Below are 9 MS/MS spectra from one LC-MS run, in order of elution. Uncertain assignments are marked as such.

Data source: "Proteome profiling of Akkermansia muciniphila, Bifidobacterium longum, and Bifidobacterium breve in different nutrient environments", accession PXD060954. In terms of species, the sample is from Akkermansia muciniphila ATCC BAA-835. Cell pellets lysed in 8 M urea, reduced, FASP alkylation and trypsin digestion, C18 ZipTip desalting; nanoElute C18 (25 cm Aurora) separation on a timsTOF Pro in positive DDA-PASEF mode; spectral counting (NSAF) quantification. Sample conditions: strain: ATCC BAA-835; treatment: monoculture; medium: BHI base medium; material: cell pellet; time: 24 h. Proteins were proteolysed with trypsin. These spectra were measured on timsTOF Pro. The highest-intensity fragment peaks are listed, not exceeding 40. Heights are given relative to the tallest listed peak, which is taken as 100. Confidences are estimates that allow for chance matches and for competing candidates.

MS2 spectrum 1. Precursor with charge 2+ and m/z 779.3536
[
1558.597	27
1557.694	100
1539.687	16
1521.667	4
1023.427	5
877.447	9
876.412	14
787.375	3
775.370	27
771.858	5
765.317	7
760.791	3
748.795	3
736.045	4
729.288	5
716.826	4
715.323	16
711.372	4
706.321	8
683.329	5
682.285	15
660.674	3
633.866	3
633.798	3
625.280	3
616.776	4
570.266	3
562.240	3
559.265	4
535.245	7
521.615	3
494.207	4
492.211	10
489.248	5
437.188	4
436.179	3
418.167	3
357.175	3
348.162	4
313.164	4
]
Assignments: 1557.694 parent+, 775.370 y6+, 715.323 y12++, 682.285 b7+, 876.412 y7+, 706.321 y12-H2O++, 765.317 b8-H2O+, 535.245 b6+, 711.372 y6-CH4SO+, 436.179 b5+, 418.167 b5-H2O+, 633.798 y11++, 625.280 y11-NH3++, 357.175 internal-EQV
Candidate: GAYGSVM(ox)TPEQVM(ox)R
Match probability: 90%
Modified residues: oxidation on M7 and oxidation on M13 | Formula: C64H104N18O23S2 | Precursor error: -2.4 ppm | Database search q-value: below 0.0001 | Protein: Outer membrane protein assembly factor BamA (Amuc_1053, B2UQZ4) | Protein positions: 30-43 | Measured neutral mass: 1556.693 Da

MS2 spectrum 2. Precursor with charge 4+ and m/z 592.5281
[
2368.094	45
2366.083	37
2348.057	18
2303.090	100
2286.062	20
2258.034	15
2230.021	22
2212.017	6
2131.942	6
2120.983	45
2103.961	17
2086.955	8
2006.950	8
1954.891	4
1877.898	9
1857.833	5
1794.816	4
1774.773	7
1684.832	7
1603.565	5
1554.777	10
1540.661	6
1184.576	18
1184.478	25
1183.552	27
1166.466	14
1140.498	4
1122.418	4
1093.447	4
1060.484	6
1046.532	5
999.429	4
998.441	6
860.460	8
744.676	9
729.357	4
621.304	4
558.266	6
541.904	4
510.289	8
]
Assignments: 2120.983 y18+, 2103.961 y18-NH3+, 1554.777 y13+, 1877.898 y16+, 860.460 y7+, 510.289 y4+, 2006.950 y17+, 1046.532 y8+
Candidate: M(ox)VNEGHEVGNHTWNHVYLSK
Match probability: 90%
Modified residues: oxidation on M1 | Formula: C103H151N31O32S | Precursor error: -1.2 ppm | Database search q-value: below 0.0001 | Protein: Polysaccharide deacetylase (Amuc_1500, B2UL49) | Protein positions: 137-156 | Measured neutral mass: 2366.083 Da

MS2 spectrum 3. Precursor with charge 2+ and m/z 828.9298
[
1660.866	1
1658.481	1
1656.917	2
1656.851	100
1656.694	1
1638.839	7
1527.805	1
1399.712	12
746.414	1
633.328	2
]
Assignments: 1656.851 parent+, 1399.712 y14+, 633.328 y7+, 746.414 y8+, 1527.805 y15+
Candidate: EKPQEAEVISVGTGGR
Match probability: 90%
Modified residues: none | Formula: C69H117N21O26 | Precursor error: -1.7 ppm | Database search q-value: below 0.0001 | Protein: Co-chaperonin GroES (groES, B2UKV7) | Protein positions: 34-49 | Measured neutral mass: 1655.845 Da

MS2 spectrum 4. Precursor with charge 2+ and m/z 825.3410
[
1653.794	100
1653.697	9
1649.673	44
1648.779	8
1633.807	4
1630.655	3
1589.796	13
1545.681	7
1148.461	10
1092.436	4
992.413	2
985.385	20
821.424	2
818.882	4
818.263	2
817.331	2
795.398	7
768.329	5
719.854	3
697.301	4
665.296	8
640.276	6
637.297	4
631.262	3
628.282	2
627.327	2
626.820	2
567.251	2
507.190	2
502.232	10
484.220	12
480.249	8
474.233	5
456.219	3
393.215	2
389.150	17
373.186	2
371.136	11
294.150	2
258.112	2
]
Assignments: 1649.673 parent+, 985.385 y9+, 389.150 b3+, 484.220 b4-H2O+, 371.136 b3-H2O+, 1148.461 y10+, 502.232 b4+, 480.249 y4+, 665.296 b5+, 640.276 y5+, 768.329 y7+, 637.297 a5+, 631.262 y11++, 258.112 b2+, 294.150 y2+, 393.215 y3+, 992.413 b9-H2O+
Candidate: EQMLYGC(cam)GAC(cam)SVM(ox)K
Match probability: 98%
Modified residues: carbamidomethylation on C7, carbamidomethylation on C10 and oxidation on M13 | Formula: C66H108N18O23S4 | Precursor error: -2.6 ppm | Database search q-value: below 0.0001 | Protein: PfkB domain protein (Amuc_0075, B2ULD1) | Protein positions: 213-226 | Measured neutral mass: 1648.667 Da

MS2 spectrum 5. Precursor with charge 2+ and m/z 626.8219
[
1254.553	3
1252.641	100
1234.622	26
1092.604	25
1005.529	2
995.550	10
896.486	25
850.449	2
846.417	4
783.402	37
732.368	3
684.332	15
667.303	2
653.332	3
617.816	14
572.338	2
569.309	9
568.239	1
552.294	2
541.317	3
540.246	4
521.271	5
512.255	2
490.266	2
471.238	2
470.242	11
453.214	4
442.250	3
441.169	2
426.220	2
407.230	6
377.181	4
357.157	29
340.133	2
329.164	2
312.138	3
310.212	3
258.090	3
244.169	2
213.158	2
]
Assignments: 1252.641 parent+, 783.402 y6+, 357.157 b3+, 1092.604 y9+, 896.486 y7+, 684.332 y5+, 617.816 parent-H2O++, 470.242 b4+, 995.550 y8+, 569.309 b5+, 407.230 y3+, 521.271 y4+, 540.246 internal-VYNY, 846.417 b7+, 377.181 internal-VYN, 310.212 internal-PVI, 442.250 a4+, 258.090 b2+, 541.317 a5+, 732.368 b6+, 329.164 a3+, 667.303 y5-NH3+, 213.158 internal-VI, 490.266 internal-IVYN
Candidate: C(cam)PVIVYNYPK
Match probability: 99%
Modified residues: carbamidomethylation on C1 | Formula: C59H89N13O15S | Precursor error: -2.3 ppm | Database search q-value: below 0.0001 | Protein: Asparagine--tRNA ligase (asnS, B2UPZ1) | Protein positions: 342-351 | Measured neutral mass: 1251.629 Da

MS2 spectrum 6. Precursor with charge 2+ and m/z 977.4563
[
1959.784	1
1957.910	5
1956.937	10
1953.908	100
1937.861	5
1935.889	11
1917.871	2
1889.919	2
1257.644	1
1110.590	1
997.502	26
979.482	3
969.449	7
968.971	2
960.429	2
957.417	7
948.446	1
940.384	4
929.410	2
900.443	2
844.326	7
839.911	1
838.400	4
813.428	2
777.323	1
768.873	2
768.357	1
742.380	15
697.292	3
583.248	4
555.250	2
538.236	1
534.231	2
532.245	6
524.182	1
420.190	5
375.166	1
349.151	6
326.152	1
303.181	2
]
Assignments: 1953.908 parent+, 997.502 y9+, 742.380 y6+, 957.417 b8+, 844.326 b7+, 349.151 b3+, 532.245 y4+, 420.190 b4+, 940.384 b8-NH3+, 583.248 b5+, 697.292 b6+, 979.482 y9-H2O+, 900.443 y8+, 813.428 y7+, 303.181 y2+, 538.236 internal-YNM(ox)L, 1110.590 y10+, 1257.644 y11+
Candidate: YNAAYNM(ox)LPSAPINDQR
Match probability: 99%
Modified residues: oxidation on M7 | Formula: C84H128N24O28S | Precursor error: -3.6 ppm | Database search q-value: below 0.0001 | Protein: Type II and III secretion system protein (Amuc_1098, B2UR39) | Protein positions: 94-110 | Measured neutral mass: 1952.898 Da

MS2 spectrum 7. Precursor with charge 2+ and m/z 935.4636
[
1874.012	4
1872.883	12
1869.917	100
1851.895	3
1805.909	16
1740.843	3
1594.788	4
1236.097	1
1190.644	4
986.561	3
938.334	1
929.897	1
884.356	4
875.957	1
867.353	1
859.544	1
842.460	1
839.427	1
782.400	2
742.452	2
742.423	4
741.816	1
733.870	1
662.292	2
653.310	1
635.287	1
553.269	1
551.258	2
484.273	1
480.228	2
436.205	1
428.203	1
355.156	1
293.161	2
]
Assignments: 1869.917 parent+, 884.356 b8+, 1594.788 y13+, 986.561 y8+, 662.292 b6-H2O+, 742.452 y6+, 551.258 b5+, 733.870 y12++
Candidate: AGFQFEGM(ox)PFPEQLKK
Match probability: 90%
Modified residues: oxidation on M8 | Formula: C87H128N20O24S | Precursor error: -0.2 ppm | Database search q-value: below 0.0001 | Protein: ROK family protein (Amuc_0590, B2UPF0) | Protein positions: 349-364 | Measured neutral mass: 1868.913 Da

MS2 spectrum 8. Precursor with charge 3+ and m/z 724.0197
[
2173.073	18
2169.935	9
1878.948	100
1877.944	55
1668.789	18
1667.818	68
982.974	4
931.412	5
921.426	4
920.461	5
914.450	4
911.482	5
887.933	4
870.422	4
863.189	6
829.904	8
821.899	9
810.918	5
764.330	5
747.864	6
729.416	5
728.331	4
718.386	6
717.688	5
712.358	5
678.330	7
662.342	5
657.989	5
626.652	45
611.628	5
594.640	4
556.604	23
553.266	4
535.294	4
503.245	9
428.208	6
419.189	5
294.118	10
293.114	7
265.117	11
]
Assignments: 1878.948 y17+ M+1, 1667.818 y15+, 1877.944 y17+, 626.652 y17+++, 265.117 a2+, 503.245 b4+, 293.114 b2+, 419.189 internal-PSSF, 921.426 b8+
Candidate: YEPLPSSFFAGNREELASR
Match probability: 60%
Measured neutral mass: 2169.037 Da

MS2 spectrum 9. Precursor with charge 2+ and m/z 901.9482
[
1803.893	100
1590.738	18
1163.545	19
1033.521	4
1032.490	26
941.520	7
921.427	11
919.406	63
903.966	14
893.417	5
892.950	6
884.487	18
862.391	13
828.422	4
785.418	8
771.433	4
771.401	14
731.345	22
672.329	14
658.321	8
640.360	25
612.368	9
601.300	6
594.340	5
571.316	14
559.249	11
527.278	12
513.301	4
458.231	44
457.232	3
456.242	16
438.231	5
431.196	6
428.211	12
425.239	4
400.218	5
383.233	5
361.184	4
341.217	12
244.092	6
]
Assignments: 919.406 y8+, 458.231 y4+, 1032.490 y9+, 640.360 b7+, 731.345 y6+, 1163.545 y10+, 884.487 b9+, 1590.738 y15+, 456.242 b5+, 771.401 b8+, 571.316 y5+, 862.391 y7+, 527.278 b6+, 341.217 b4+, 612.368 a7+, 941.520 b10+, 244.092 internal-GAD, 892.950 parent-H2O++, 431.196 internal-DALM, 893.417 parent-NH3++, 438.231 b5-H2O+, 361.184 y3+
Candidate: VLGADALMLGMC(cam)LPDAR
Match probability: 99%
Modified residues: carbamidomethylation on C12 | Formula: C76H131N21O23S3 | Precursor error: -3.9 ppm | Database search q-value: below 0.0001 | Protein: Peptidase M20 (Amuc_1759, B2UMM1) | Protein positions: 417-433 | Measured neutral mass: 1801.882 Da